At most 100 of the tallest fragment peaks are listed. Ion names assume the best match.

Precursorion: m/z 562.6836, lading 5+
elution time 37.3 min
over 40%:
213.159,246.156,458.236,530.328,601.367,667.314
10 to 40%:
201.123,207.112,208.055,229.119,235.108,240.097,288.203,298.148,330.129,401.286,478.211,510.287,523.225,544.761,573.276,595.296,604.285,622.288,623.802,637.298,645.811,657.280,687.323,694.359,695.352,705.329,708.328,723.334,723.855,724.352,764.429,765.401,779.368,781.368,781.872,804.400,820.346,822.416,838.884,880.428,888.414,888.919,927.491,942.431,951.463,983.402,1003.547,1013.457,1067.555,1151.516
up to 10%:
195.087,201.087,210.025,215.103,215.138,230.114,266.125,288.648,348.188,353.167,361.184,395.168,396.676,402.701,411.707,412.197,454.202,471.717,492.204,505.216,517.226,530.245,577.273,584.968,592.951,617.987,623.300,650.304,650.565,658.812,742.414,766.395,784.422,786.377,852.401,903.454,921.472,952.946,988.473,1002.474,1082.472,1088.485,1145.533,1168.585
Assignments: y2 246.156, y3 361.184, y4 458.236, y5 595.296, y5²⁺ 298.148, y6 694.359, y7 765.401, y8 880.428, y9 951.463, y10²⁺ 544.761, y11 1145.533, y11²⁺ 573.276, y12²⁺ 623.802, y13²⁺ 667.314, y14²⁺ 723.855, y15²⁺ 781.368, y16²⁺ 838.884, y17²⁺ 888.414, y19²⁺ 988.473, b2 213.159, y5-H2O 577.273, y13-NH3²⁺ 658.812, internal AGH 266.125, internal VDD 330.129, internal EAGH 395.168, y15²⁺ isotope 781.872, y17²⁺ isotope 888.919
Putative IDs:
1) LVEAGHQVTVVDDLSTGHADAVHPDAR (99%)
Modified residues: none
Calculated monoisotopic mass: 2808.3791 Da
Precursor error: +0.9 ppm
From protein: UDP-glucose 4-epimerase (RAM_12280, A0A9R0U7S7)

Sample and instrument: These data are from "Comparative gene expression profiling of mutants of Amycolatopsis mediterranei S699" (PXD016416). Derived from Amycolatopsis mediterranei S699. Enzyme: trypsin. Analysis was carried out on Q Exactive.